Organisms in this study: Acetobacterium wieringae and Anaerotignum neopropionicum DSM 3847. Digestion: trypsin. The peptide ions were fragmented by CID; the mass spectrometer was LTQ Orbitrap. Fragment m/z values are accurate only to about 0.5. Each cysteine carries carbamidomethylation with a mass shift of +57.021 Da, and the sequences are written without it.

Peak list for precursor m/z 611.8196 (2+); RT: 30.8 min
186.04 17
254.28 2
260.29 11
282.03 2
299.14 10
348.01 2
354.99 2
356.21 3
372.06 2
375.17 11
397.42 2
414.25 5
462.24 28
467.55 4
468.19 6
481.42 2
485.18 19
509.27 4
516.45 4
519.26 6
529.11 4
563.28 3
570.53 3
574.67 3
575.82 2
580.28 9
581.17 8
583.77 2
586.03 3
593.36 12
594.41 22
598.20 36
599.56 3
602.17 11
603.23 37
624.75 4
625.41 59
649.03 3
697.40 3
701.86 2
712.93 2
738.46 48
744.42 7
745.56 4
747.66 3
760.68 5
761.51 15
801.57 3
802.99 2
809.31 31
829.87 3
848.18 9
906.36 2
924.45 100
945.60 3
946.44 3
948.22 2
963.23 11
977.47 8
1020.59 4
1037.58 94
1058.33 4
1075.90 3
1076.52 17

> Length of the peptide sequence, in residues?
Residue count: 11.

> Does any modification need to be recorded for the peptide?
No, nothing to report.

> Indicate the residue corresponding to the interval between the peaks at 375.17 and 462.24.
Gap of 87.07 observed, consistent with residue mass 87.03 for serine (S).

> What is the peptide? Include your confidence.
1. GQIDAIYSDIK - 99%

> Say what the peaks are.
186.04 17 b2
254.28 2 ?
260.29 11 y2
282.03 2 b3-NH3
299.14 10 b3
348.01 2 ?
354.99 2 ?
356.21 3 ?
372.06 2 ?
375.17 11 y3
397.42 2 ?
414.25 5 b4
462.24 28 y4
467.55 4 ?
468.19 6 b5-NH3
481.42 2 ?
485.18 19 b5
509.27 4 ?
516.45 4 ?
519.26 6 y9++
529.11 4 ?
563.28 3 ?
570.53 3 ?
574.67 3 ?
575.82 2 ?
580.28 9 b6-H2O
581.17 8 ?
583.77 2 ?
586.03 3 ?
593.36 12 ?
594.41 22 ?
598.20 36 b6
599.56 3 ?
602.17 11 ?
603.23 37 ?
624.75 4 ?
625.41 59 y5
649.03 3 ?
697.40 3 ?
701.86 2 ?
712.93 2 ?
738.46 48 y6
744.42 7 b7-NH3
745.56 4 b7-NH3 iso1
747.66 3 ?
760.68 5 ?
761.51 15 b7
801.57 3 ?
802.99 2 ?
809.31 31 y7
829.87 3 ?
848.18 9 b8
906.36 2 y8-H2O
924.45 100 y8
945.60 3 ?
946.44 3 b9-NH3
948.22 2 ?
963.23 11 b9
977.47 8 ?
1020.59 4 y9-NH3
1037.58 94 y9
1058.33 4 ?
1075.90 3 ?
1076.52 17 b10

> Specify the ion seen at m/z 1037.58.
m/z 1037.58 = y9; the last 9 residues (IDAIYSDIK), charge 1+.

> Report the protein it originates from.
Hydroxymethylpyrimidine/phosphomethylpyrimidine kinase (thiD, A0A136WHM2, Anaerotignum neopropionicum), residues 60 to 70.